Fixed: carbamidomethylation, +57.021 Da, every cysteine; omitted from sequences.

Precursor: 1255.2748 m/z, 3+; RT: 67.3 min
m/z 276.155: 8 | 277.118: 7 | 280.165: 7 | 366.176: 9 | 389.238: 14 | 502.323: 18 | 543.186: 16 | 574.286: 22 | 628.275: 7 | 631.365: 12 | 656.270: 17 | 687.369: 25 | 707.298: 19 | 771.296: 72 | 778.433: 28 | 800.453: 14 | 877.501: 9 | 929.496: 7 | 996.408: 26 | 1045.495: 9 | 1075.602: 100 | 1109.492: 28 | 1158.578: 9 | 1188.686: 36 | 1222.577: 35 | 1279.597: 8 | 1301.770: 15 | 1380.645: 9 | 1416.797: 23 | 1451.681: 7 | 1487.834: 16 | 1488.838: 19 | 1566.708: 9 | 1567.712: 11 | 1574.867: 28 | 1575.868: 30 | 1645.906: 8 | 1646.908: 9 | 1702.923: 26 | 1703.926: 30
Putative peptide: M(ox)EEHLDPGALLGTADSM(ox)NFGASADILPTVFEILEK [almost certain]
PTMs: oxidation on M1 and oxidation on M17 | Formula: C165H259N39O57S2 | Calculated monoisotopic mass: 3762.8008 Da | Mass error: +0.5 ppm | Backbone bonds with an ion: 24 of 34 | Species: Methanothermobacter thermautotrophicus | Measured neutral mass: 3762.803 Da
Interpreted peaks:
y2	276.16
int FE	277.12
int HLD	366.18
y3	389.24
y4	502.32
b4	543.19
int PTVFE	574.29
a5	628.28
y5	631.37
b5	656.27
int PTVFEI	687.37
b6-64	707.30
b6	771.30
y6	778.43
y7	877.50
b9	996.41
b10-64	1045.50
y9	1075.60
b10	1109.49
b11-64	1158.58
y10	1188.69
b11	1222.58
b12	1279.60
y11	1301.77
b13	1380.65
y12	1416.80
b14	1451.68
y13	1487.83
y13 M+1	1488.84
b15	1566.71
b15 M+1	1567.71
y14	1574.87
y14 M+1	1575.87
y15	1645.91
y15 M+1	1646.91
y16	1702.92
y16 M+1	1703.93

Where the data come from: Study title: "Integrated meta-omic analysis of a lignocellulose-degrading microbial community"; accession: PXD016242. Sample details: organism: SEM1b microbial consortium (Ruminiclostridium thermocellum, Coprothermobacter proteolyticus, Methanothermobacter thermautotrophicus and others); material: cells from culture; medium: spruce cellulose medium; time: 18 h. Digestion enzyme: trypsin. Which instrument and fragmentation? Q Exactive and HCD.